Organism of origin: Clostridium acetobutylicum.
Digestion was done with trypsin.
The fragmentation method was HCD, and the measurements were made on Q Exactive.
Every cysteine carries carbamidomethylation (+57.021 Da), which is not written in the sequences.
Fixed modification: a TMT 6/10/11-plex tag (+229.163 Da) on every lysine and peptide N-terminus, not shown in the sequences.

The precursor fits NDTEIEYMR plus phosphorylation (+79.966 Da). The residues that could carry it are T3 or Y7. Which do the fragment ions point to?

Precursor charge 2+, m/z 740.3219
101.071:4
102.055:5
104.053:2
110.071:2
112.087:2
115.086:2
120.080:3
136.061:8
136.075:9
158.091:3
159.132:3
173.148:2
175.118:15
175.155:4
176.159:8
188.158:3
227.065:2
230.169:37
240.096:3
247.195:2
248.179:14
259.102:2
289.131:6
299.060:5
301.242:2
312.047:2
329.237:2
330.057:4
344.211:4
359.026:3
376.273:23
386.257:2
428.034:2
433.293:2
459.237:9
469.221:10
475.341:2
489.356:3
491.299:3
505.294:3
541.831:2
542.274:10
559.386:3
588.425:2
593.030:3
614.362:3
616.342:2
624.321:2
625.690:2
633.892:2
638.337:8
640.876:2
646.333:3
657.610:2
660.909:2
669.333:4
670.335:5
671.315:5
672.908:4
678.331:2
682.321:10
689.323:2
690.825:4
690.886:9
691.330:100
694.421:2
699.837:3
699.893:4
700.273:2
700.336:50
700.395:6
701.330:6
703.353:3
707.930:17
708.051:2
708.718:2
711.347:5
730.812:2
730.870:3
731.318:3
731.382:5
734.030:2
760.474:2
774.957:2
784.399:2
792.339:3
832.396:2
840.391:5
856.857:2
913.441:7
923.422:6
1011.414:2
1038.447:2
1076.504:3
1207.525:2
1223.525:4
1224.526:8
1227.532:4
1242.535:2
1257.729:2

The position is T3, as in NDT(ph)EIEYMR. Placement on T3 fits y3 at 469.221, y5 at 711.347 and y6 at 840.391; placement on Y7 does not.

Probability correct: 99%
Fragment ions:
mz,ion
691.33,precursor-H3PO4 2+
230.17,whole tag
175.12,y1
542.27,b3-H3PO4
469.22,y3
136.08,Y immonium
459.24,b2
913.44,b6-H3PO4
923.42,y7-H3PO4
289.13,y2-NH3
840.39,y6
671.32,b4-H3PO4
711.35,y5
102.06,E immonium
344.21,b1
731.32,precursor-H2O 2+
158.09,y1-NH3
1076.50,b7-H3PO4
104.05,M immonium
112.09,R-NH3 immonium
1038.45,y8-H3PO4
1011.41,b6
784.40,b5-H3PO4